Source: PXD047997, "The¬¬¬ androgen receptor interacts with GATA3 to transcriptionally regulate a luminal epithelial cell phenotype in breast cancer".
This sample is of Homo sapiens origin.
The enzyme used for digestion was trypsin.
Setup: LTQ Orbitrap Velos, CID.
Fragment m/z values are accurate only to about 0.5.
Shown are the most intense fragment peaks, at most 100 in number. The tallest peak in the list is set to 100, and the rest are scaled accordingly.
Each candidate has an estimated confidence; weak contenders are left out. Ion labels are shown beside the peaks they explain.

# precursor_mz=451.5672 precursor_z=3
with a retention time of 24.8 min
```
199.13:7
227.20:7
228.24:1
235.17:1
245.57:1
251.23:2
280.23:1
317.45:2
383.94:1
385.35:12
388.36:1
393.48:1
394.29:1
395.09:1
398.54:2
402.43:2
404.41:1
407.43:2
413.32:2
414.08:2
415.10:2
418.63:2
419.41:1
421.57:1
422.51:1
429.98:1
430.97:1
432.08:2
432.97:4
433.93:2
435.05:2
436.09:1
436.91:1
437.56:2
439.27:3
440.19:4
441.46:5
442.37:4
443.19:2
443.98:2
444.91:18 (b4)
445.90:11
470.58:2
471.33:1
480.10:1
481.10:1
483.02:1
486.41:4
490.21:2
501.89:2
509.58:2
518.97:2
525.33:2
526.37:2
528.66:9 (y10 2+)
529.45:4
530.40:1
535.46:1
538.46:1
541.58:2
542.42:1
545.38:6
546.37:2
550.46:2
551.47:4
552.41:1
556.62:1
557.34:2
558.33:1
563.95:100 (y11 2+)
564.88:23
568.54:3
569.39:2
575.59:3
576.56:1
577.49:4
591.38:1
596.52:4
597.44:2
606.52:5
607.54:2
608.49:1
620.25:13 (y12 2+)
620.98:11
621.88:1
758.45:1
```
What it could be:
1) LLAM(ox)GSGNFGEIK	45%
2) something else	55%
Observed mass: 1351.680 Da